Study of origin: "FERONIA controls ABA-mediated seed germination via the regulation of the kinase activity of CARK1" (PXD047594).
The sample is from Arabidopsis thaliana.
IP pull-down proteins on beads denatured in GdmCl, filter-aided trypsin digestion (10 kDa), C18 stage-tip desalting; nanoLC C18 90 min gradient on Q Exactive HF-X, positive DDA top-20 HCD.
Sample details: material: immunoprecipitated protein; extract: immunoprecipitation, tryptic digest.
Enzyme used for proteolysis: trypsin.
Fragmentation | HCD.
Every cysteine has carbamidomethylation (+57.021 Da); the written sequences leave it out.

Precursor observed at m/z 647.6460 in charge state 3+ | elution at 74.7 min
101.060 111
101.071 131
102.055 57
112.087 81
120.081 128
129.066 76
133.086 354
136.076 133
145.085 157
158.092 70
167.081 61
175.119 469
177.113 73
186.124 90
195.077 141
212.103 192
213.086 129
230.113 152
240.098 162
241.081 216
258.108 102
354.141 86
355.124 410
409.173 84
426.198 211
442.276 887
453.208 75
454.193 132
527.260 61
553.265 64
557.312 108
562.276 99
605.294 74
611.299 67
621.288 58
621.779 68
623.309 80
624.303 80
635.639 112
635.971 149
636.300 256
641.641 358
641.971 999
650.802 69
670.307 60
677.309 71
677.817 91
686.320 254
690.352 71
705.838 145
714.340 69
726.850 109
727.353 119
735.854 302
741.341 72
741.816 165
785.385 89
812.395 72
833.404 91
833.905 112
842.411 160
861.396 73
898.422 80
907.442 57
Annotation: {"175.119": "y1", "442.276": "y4", "650.802": "y11++", "686.320": "y12++", "735.854": "y13++", "785.385": "y14++", "842.411": "y15++", "258.108": "b2", "158.092": "y1-NH3", "677.309": "y12-H2O++", "677.817": "y12-NH3++", "726.850": "y13-H2O++", "727.353": "y13-NH3++", "833.404": "y15-H2O++", "833.905": "y15-NH3++", "898.422": "y16-NH3++", "240.098": "b2-H2O", "241.081": "b2-NH3", "354.141": "b3-H2O", "355.124": "b3-NH3", "453.208": "b4-H2O", "454.193": "b4-NH3", "553.265": "b5-NH3", "623.309": "b6-H2O", "624.303": "b6-NH3", "101.071": "a1", "230.113": "a2", "641.641": "precursor-H2O+++", "641.971": "precursor-NH3+++", "102.055": "imm(E)", "112.087": "imm(R-NH3)", "136.076": "imm(Y)"}
Peptide candidates:
#1 QENVVALLGYCVDGPLR plus a calcium ion in place of two protons (+37.947 Da), site not determined | tentative, 40%
#2 anything else | tentative, 60%